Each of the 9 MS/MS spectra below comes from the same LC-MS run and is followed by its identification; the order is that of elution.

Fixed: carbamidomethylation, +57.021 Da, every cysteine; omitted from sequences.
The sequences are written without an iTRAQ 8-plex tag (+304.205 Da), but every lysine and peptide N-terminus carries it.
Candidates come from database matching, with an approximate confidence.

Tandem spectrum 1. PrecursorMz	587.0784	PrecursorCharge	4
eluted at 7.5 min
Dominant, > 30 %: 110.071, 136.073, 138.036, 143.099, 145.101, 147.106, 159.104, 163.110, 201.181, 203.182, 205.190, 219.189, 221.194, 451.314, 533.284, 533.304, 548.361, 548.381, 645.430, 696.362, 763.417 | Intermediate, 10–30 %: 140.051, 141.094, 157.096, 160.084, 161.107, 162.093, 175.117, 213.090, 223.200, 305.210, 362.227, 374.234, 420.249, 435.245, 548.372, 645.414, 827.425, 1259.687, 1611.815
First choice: NNYMKPDASAPPK (almost certain, 99%)
Error: -5.6 ppm; Backbone bonds with an ion: 6 of 12; Species: Arachis hypogaea
Ions assigned: y1 (451.314) | y2 (548.372) | y3 (645.430) | b2 (533.304) | b3 (696.362) | b5 (1259.687) | b9-H2O (1611.815) | immonium Y (136.073)

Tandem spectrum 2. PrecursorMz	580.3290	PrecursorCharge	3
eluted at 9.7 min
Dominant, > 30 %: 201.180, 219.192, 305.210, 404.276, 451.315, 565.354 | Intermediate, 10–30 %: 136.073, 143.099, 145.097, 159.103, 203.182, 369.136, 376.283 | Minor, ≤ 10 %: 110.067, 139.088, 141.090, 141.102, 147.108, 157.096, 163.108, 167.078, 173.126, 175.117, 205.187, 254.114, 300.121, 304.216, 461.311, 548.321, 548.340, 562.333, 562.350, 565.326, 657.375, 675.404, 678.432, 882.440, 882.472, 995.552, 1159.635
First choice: VPSSPSDSLNK (almost certain, 99%)
Error: -4.1 ppm; Backbone bonds with an ion: 5 of 10
Ions assigned: y1 (451.315) | y2 (565.354) | y3 (678.432) | b1 (404.276) | b4 (675.404) | y2-NH3 (548.340) | b4-H2O (657.375) | a1 (376.283) | intact tag (305.210)

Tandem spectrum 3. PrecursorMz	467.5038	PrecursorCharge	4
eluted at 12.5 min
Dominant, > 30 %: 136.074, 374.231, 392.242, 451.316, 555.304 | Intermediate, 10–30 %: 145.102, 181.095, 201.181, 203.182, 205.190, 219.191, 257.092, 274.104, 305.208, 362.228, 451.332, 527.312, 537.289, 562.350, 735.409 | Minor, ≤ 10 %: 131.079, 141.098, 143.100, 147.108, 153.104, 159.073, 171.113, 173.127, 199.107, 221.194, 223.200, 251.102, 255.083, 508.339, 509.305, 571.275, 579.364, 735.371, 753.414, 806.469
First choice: SYPTVSADYQK (highly likely, 90%)
Error: -6.6 ppm; Backbone bonds with an ion: 4 of 10
Ions assigned: y1 (451.316) | b1 (392.242) | b2 (555.304) | b4 (753.414) | y2-NH3 (562.350) | b2-H2O (537.289) | b4-H2O (735.409) | a2 (527.312) | internal-PT-CO (171.113) | internal-PT-H2O (181.095) | internal-PT (199.107) | internal-SAD (274.104) | internal-PTVSAD (571.275) | immonium Y (136.074)

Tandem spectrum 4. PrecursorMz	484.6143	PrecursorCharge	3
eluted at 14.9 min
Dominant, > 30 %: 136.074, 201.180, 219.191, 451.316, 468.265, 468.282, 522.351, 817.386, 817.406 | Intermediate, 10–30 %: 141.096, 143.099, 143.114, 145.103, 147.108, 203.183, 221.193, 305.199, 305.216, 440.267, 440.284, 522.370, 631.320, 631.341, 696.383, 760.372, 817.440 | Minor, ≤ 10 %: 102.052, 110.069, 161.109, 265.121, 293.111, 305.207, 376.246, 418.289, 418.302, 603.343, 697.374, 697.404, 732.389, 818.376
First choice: YYEGLAK (almost certain, 99%)
Error: -4.9 ppm; Backbone bonds with an ion: 6 of 6; Species: Arachis hypogaea
Ions assigned: y1 (451.316) | y2 (522.351) | b1 (468.282) | b2 (631.341) | b3 (760.372) | b4 (817.406) | a1 (440.284) | a2 (603.343) | a3 (732.389) | internal-YE (293.111) | immonium Y (136.074)

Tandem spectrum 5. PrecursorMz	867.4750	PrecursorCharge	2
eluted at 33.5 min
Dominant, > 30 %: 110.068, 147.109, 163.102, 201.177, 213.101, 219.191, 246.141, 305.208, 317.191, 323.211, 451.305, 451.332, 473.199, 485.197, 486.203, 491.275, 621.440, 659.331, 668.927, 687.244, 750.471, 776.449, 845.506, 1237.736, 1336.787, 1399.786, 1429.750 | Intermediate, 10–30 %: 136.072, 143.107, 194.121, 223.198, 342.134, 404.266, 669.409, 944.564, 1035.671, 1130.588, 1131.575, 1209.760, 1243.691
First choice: ADIGIAVADATDAAR (highly likely, 90%)
Error: +5.3 ppm; Backbone bonds with an ion: 5 of 14
Ions assigned: y3 (317.191) | y12 (1130.588) | b2 (491.275) | b6 (845.506) | b7 (944.564)

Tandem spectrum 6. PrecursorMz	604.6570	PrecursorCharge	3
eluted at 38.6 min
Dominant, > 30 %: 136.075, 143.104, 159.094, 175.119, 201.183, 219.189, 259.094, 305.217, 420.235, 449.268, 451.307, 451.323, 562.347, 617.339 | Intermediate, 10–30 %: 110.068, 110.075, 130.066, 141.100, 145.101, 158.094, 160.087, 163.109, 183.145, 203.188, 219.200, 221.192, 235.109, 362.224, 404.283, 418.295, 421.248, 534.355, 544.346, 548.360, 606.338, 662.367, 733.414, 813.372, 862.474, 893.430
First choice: GSIPLFWSQETSR (highly likely, 90%)
Error: -1.6 ppm; Backbone bonds with an ion: 3 of 12
Ions assigned: y1 (175.119) | b2 (449.268) | b3 (562.347) | y1-NH3 (158.094) | b3-H2O (544.346) | a3 (534.355) | immonium W (159.094)

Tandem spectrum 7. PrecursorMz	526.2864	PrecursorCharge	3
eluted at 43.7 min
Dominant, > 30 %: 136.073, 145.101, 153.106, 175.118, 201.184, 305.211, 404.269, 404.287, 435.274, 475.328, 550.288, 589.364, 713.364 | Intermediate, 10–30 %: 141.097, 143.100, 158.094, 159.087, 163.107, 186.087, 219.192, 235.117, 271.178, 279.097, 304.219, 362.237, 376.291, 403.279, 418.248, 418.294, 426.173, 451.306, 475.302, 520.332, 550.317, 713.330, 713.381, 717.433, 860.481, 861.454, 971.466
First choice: VANQFYDFIR (almost certain, 99%)
Error: +1.4 ppm; Backbone bonds with an ion: 8 of 9
Ions assigned: y1 (175.118) | y3 (435.274) | y4 (550.288) | y5 (713.364) | b1 (404.287) | b2 (475.328) | b3 (589.364) | b4 (717.433) | y1-NH3 (158.094) | y2-NH3 (271.178) | y3-NH3 (418.248) | y7-NH3 (971.466) | a1 (376.291)

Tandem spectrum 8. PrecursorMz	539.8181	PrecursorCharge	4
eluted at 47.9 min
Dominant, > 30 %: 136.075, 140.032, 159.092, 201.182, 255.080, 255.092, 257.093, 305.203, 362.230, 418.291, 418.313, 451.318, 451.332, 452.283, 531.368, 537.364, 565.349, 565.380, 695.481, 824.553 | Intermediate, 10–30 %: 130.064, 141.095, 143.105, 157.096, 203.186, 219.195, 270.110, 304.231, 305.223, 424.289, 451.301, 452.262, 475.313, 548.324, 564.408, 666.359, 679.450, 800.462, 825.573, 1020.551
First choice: IIPGDYGLPSFGAIK (highly likely, 90%)
Error: -3.2 ppm; Backbone bonds with an ion: 4 of 14; Species: Arachis hypogaea
Ions assigned: y1 (451.318) | y2 (564.408) | b1 (418.291) | b7 (1020.551) | immonium Y (136.075)

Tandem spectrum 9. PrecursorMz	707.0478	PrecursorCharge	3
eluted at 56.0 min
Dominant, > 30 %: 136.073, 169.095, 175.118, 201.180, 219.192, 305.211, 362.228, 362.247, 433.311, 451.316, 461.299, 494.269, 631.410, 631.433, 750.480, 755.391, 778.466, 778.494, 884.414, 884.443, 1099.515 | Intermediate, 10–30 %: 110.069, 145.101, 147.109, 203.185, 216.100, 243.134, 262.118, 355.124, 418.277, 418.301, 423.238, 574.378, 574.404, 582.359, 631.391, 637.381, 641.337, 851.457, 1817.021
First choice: GVLGFLESQENFAFTR (almost certain, 99%)
Error: +7.7 ppm; Backbone bonds with an ion: 12 of 15; Species: Arachis hypogaea
Ions assigned: y1 (175.118) | y3 (423.238) | y4 (494.269) | y5 (641.337) | y6 (755.391) | y7 (884.414) | y9 (1099.515) | b1 (362.228) | b2 (461.299) | b3 (574.378) | b4 (631.410) | b5 (778.466) | a2 (433.311) | a5 (750.480) | internal-LE (243.134) | internal-NF (262.118) | intact tag (305.211)

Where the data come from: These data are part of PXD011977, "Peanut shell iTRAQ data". This sample is of Arachis hypogaea origin. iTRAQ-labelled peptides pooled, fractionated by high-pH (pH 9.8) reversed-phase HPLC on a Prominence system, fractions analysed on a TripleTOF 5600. Protease used: trypsin. The peptides were measured on TripleTOF 5600.